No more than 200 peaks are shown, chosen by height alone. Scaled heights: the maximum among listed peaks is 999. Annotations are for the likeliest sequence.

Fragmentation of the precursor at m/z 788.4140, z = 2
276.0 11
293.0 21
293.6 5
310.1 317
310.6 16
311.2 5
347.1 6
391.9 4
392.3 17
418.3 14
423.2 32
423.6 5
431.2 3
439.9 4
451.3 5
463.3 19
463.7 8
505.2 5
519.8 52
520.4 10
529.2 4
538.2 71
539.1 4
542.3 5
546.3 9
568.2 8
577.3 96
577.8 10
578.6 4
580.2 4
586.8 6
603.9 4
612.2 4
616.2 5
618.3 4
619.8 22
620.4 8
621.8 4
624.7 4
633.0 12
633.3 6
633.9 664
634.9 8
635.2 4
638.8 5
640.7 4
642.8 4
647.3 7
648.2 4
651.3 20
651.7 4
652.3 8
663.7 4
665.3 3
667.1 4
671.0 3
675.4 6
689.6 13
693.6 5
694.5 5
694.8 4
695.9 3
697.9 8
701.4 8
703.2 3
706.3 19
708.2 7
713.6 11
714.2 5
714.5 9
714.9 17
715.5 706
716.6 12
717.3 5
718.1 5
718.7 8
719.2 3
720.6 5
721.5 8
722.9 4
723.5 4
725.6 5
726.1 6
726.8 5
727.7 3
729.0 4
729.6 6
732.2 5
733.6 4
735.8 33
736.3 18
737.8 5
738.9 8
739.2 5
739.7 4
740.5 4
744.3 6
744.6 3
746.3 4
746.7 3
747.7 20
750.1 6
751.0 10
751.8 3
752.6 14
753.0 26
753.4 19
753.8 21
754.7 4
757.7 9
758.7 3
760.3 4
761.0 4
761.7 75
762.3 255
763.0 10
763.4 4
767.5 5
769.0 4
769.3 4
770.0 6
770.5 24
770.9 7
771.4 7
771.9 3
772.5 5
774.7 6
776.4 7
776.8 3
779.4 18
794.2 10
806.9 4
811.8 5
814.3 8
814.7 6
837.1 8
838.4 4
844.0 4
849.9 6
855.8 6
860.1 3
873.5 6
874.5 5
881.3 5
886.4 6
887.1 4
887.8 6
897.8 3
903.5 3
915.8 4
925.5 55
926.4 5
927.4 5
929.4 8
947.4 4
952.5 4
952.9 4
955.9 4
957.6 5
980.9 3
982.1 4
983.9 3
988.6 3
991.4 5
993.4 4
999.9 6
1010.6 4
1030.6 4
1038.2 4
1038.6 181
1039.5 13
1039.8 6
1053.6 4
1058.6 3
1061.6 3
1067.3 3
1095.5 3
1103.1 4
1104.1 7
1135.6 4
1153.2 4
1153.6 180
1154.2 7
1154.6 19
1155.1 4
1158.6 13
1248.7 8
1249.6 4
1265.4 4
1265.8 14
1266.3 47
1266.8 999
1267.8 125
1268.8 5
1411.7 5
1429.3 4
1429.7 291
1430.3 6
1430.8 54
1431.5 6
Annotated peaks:
y2 +YQ: 310.1
y3 +I: 423.2
y4 +D: 538.2
y5 +I: 651.3
b4: 762.3
b5 +Y: 925.5
b6 +I: 1038.6
b7 +D: 1153.6
b8 +I: 1266.8
b9 +Y: 1429.7
y2-NH3: 293.0
y4 13C: 539.1
b5 13C: 926.4
b6 13C: 1039.5
b8 13C: 1267.8
Call: (tmtpro)-LQTDYIDIYQ (confidence 0.99)
Modifications: a TMTpro tag on the N-terminus
Elemental formula: C66[13C]7H111N13[15N]2O23
Calculated mass: 1574.8153 Da
Intensity explained: 47%
Bonds covered: 6 of 9
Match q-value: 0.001
Protein: L-fuco-beta-pyranose dehydrogenase (KY5_3612, A0A291QA16)
Residues: 120-129
Precursor neutral mass: 1574.813 Da
Order not fixed by the main ion series: L1-D4

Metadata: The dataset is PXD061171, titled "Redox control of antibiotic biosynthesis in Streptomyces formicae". The sample was sourced from Streptomyces formicae. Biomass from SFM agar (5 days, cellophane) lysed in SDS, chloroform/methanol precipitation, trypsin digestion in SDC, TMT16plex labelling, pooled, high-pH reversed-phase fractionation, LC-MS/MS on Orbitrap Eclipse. Conditions of this sample: material: whole-cell biomass; medium: SFM agar; time: 5 days growth. Proteins were subjected to digestion with trypsin. Acquired on Orbitrap Eclipse with CID. Fragment tolerance: 0.5 m/z.